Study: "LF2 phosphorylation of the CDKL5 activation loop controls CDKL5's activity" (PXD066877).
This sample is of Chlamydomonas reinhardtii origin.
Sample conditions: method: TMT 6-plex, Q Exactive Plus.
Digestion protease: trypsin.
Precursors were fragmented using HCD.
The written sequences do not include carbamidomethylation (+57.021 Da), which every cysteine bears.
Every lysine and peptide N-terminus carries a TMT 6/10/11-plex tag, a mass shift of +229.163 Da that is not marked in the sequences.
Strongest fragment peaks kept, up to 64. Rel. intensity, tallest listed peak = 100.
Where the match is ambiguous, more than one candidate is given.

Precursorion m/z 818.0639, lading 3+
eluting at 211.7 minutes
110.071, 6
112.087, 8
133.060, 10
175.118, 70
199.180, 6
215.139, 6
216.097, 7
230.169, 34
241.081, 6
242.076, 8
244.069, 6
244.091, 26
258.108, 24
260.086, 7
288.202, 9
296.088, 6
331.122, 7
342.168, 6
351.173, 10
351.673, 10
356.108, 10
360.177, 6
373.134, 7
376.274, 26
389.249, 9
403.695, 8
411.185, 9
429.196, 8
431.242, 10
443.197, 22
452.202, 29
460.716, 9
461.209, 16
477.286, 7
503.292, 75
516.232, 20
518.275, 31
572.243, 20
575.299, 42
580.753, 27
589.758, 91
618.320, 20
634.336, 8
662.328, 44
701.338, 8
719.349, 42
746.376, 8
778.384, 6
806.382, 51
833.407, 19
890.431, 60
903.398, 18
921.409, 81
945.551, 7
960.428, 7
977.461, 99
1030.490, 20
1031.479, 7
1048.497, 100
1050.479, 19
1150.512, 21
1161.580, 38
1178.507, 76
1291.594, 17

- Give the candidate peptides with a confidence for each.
  GSGSGSGSDQELLASGSQDNTIR
Certainty: 99%

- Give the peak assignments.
  1048.497 (y(10)), 977.461 (y(9)), 921.409 (b(9)), 1178.507 (b(11)), 503.292 (y(4)), 175.118 (y(1)), 890.431 (y(8)), 806.382 (b(8)), 662.328 (b(6)), 719.349 (b(7)), 575.299 (b(5)), 1161.580 (y(11)), 230.169 (cleaved tag), 518.275 (b(4)), 244.091 (internal-DQ), 258.108 (internal-QE), 1150.512 (a(11)), 1030.490 (y(10)-H2O), 618.320 (y(5)), 833.407 (y(7)), 903.398 (b(9)-H2O), 1291.594 (b(12)), 431.242 (b(3)), 288.202 (y(2)), 389.249 (y(3)), 746.376 (y(6)), 112.087 (immonium R-NH3), 634.336 (a(6)), 701.338 (b(7)-H2O), 242.076 (internal-GSD-H2O), 216.097 (internal-SQ), 331.122 (internal-SDQ), 373.134 (internal-DQE), 960.428 (y(9)-NH3), 260.086 (internal-GSD), 778.384 (a(8)), 215.139 (internal-TI)

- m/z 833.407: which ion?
  You are looking at y(7) at m/z 833.407, which corresponds to the last 7 residues (SQDNTIR), charge 1+.